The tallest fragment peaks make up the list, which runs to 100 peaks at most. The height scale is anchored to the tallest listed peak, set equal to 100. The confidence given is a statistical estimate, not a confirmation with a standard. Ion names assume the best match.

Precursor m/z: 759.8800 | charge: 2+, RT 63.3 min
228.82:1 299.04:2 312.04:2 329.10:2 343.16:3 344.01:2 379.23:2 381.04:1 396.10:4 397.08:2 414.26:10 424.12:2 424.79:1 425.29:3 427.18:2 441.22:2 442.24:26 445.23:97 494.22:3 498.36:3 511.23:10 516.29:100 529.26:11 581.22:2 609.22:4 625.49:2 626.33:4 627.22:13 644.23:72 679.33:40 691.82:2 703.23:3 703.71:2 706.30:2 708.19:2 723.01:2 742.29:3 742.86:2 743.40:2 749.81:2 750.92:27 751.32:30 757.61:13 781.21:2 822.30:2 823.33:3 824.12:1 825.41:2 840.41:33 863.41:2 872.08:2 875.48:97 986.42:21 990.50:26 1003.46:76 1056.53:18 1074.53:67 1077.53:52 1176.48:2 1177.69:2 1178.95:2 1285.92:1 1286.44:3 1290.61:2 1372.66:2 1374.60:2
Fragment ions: 343.16 [b3+] | 414.26 [a4+] | 424.12 [b4-H2O+] | 425.29 [b4-NH3+] | 427.18 [y4-H2O+] | 442.24 [b4+] | 445.23 [y4+] | 498.36 [y5-H2O+] | 511.23 [b5-H2O+] | 516.29 [y5+] | 529.26 [b5+] | 626.33 [b6-H2O+] | 627.22 [b6-NH3+] | 644.23 [b6+] | 679.33 [y6+] | 750.92 [precursor-H2O++] | 823.33 [b8-NH3+] | 840.41 [b8+] | 875.48 [y8+] | 986.42 [b9-NH3+] | 990.50 [y9+] | 1003.46 [b9+] | 1056.53 [b10-H2O+] | 1074.53 [b10+] | 1077.53 [y10+] | 1372.66 [b13+]
Assignment: IDNVSDPVYAPNSK
Confidence: confident
Lower-ranked matches: none
PTMs: none
Theoretical neutral mass: 1517.7362 Da
Intensity explained: 87%
Cleavages seen: 8 of 13
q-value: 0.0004
Source protein: catalase (dsmv_2259, S7V3N6)
Location: 374-387
Species: Desulfococcus multivorans
Neutral mass: 1517.745 Da
Order not fixed by the main ion series: I1-N3, P7-V8, P11-S13

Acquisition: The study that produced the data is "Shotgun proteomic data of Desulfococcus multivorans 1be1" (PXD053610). Derived from Desulfococcus multivorans DSM 2059. Cell pellets lysed in urea/thiourea buffer, reduced (DTT), alkylated (iodoacetamide), trypsin in-solution digest; nanoLC trap-column with 25 cm C18, 240-min gradient; captive spray ESI, amaZon speed ETD ion trap, positive mode, top-20 MS/MS. Recorded for this sample: strain: 1be1 (DSM 2059); material: cells; extract: whole-cell lysate, tryptic digest (soluble proteins, shotgun). The proteins were cleaved with trypsin. The instrument used was Bruker Daltonics amaZon series. MS2 resolution: low (0.5 m/z tolerance).